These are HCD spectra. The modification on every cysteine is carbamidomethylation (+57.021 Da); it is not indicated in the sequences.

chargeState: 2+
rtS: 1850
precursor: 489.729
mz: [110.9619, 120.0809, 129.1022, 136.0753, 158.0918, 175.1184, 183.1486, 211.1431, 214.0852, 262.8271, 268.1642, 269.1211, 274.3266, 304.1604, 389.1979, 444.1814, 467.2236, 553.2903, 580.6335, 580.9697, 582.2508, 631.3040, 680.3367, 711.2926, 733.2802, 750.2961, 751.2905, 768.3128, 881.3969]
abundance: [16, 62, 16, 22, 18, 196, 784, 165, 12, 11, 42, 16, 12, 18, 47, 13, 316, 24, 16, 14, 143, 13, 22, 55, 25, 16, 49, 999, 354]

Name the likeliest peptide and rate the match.
PLGEDYER
How sure: 99%

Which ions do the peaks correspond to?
{"y6": 768.3128, "a2": 183.1486, "y7": 881.3969, "y3": 467.2236, "y1": 175.1184, "b2": 211.1431, "y4": 582.2508, "y5": 711.2926, "y6-17": 751.2905, "b3": 268.1642, "immonium Y": 136.0753, "y1-17": 158.0918, "y2": 304.1604, "y6-18": 750.2961}

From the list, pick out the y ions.
y1, y2, y3, y4, y5, y6 and y7.